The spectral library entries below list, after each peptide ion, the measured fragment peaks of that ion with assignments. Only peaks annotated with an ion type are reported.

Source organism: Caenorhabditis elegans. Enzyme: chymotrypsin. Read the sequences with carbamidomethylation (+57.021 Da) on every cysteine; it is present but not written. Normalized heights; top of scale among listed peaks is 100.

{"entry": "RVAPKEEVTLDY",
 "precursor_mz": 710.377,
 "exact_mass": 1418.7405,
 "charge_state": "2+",
 "mz": [810.450, 881.522, 909.518, 992.556, 681.407, 982.570, 782.455, 1095.655, 1238.677, 187.144, 552.363, 297.109, 1010.565, 663.396, 201.124, 182.081, 229.119, 1123.650, 330.167, 215.140, 653.411, 299.220, 1105.640, 424.268, 259.093, 183.113, 136.076, 312.156, 792.439, 256.177, 684.358, 279.098, 583.311, 228.182, 891.506, 1220.667, 358.162],
 "int": [100, 87, 49, 46, 44, 43, 41, 40, 38, 38, 34, 33, 33, 30, 19, 19, 19, 18, 17, 17, 14, 13, 11, 10, 10, 9, 8, 8, 8, 8, 7, 6, 6, 5, 5, 5, 5],
 "ion": ["b7", "a8", "b8", "b9-H2O", "b6", "a9", "a7", "a10", "b11", "int(TL-CO)", "b5", "y2", "b9", "b6-H2O", "int(VT)", "y1", "int(EV)", "b10", "int(EVT)", "int(TL)", "a6", "a3", "b10-H2O", "b4", "int(EE)", "int(VT-H2O)", "immonium Y", "int(EVT-H2O)", "b7-H2O", "b2", "int(PKEEVT)", "y2-H2O", "int(PKEEV)", "a2", "b8-H2O", "b11-H2O", "int(EEV)"]}
Match probability: 0.99